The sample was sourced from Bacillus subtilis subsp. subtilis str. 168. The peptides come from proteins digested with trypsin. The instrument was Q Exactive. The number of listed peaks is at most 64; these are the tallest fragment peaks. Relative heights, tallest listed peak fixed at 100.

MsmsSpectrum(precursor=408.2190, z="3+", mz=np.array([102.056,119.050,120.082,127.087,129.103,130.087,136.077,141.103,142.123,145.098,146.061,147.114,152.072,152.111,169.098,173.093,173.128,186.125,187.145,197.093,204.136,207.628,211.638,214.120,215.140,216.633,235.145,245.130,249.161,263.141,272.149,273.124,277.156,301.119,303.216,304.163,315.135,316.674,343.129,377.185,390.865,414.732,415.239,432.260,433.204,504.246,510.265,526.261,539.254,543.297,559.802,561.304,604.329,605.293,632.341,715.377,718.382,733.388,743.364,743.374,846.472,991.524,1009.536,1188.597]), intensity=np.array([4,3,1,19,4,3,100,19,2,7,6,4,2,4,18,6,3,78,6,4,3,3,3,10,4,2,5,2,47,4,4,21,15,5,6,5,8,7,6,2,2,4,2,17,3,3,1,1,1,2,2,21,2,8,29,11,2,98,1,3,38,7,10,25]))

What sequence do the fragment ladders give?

Taking the precursor at m/z 408.2190 with its charge of 3+, we get a neutral mass of 1221.635 Da.

y ions in order from the C-terminus, measured from water plus a proton (19.018):
y1 147.114: +128.096 = K
y2 303.216: +156.102 = R
y3 432.260: +129.044 = E
y4 561.304: +129.044 = E
y5 632.341: +71.037 = A
y6 733.388: +101.047 = T
y7 846.472: +113.084 = L/I
y8 1009.536: +163.064 = Y
Mass difference, last y ion to MH+: 213.11 = a gap that fits G + R, or N + V (order open)

Reading from the N-terminal end, the b series starts at a proton (1.007):
b2 214.120: +213.113 = a gap that fits G + R, or N + V (order open)
b3 377.185: +163.065 = Y

The steps fix {213.113}YLTAEERK, where a mass stands for residues that they leave open. L = Leu or Ile.

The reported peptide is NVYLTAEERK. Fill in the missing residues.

213.113 Da is NV, whose residues add up to 213.111.
Calculated mass 1221.635 Da; observed 1221.635 Da.

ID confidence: 0.99
Explained peaks: imm E at 102.056 | y1-H2O at 129.103 | y1-NH3 at 130.087 | imm Y at 136.077 | int TA-CO at 145.098 | y1 at 147.114 | y2^2+ at 152.111 | int TA at 173.093 | a2 at 186.125 | int LT-CO at 187.145 | b2-NH3 at 197.093 | y3-H2O^2+ at 207.628 | b2 at 214.120 | int LT at 215.140 | y3^2+ at 216.633 | int VY-CO at 235.145 | int YL-CO at 249.161 | int VY at 263.141 | y4-H2O^2+ at 272.149 | int YL at 277.156 | y2 at 303.216 | y5^2+ at 316.674 | b3 at 377.185 | y7-H2O^2+ at 414.732 | y3 at 432.260 | y4-H2O at 543.297 | y4 at 561.304 | y5 at 632.341 | y6-H2O at 715.377 | y6 at 733.388 | y7 at 846.472 | y8-H2O at 991.524 | y8 at 1009.536